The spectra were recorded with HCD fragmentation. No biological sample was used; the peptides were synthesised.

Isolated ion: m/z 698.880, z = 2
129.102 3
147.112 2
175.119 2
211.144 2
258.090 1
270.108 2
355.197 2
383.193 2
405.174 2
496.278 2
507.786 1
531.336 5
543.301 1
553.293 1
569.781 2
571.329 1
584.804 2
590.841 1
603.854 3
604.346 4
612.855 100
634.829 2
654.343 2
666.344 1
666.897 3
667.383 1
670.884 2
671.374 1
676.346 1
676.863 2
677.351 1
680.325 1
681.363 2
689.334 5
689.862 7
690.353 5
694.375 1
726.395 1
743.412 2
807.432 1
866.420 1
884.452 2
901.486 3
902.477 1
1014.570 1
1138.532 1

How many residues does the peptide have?
Residue count: 13.

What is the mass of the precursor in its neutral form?
1395.745 Da, from (m/z − 1.00728) × 2.

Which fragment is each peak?
y11++ at 612.855; y4 at 531.336; y11-NH3++ at 604.346; y8 at 901.486; y11-H2O++ at 603.854; b5 at 496.278; y6 at 743.412; b4 at 383.193; y8-NH3 at 884.452; b7 at 654.343; y1 at 175.119; b3 at 270.108; internal PL at 211.144; a4 at 355.197; y9 at 1014.570; y9++ at 507.786; b6 at 553.293; y6-NH3 at 726.395; b9 at 866.420

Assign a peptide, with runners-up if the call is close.
GDPLLGTPDIRSR, 99%